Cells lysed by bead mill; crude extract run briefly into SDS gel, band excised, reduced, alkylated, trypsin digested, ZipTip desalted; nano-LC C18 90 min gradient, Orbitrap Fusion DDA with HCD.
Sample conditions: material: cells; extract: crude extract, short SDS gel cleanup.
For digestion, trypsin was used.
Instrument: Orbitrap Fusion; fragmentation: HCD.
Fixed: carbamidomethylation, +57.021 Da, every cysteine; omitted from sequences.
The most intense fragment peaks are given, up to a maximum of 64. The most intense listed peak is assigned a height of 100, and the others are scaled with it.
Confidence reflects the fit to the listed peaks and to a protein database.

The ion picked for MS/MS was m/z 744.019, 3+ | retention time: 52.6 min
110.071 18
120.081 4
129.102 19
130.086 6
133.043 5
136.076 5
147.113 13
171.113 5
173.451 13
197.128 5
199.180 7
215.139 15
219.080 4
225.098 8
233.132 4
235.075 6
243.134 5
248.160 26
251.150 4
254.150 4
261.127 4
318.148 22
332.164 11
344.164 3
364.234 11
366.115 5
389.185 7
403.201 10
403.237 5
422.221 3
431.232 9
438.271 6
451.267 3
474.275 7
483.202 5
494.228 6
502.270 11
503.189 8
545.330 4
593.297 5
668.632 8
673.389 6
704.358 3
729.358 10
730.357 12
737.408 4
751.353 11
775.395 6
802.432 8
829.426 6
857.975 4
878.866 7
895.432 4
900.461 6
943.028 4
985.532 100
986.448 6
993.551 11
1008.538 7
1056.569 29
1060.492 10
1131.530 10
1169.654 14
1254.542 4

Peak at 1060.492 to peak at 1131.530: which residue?
Difference 71.038, in line with alanine (A) (residue mass 71.037).

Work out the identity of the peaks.
110.071: Imm-H
129.102: y1-18
130.086: y1-17
133.043: Imm-C(cam)
136.076: Imm-Y
147.113: y1
199.180: a2
248.160: y2
364.234: b3
451.267: b4
483.202: internal-HVMD
494.228: y4
503.189: internal-HSYD
593.297: y5
668.632: y17^3+
729.358: b6
730.357: y6
751.353: y13^2+
829.426: y7
900.461: y8
986.448: b8
1060.492: y9
1131.530: y10

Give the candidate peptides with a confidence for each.
IIHSYDPCLACAVHVMDTK
ID confidence: 0.99
Probably co-isolated: VAM[Oxidation]IAPIALEEGTR/2 at m/z 743.90, with b2 171.113, b3 318.148, b4 431.232, b5 502.270, y6 704.358, y7 775.395, y9 985.532, y10 1056.569, y11 1169.654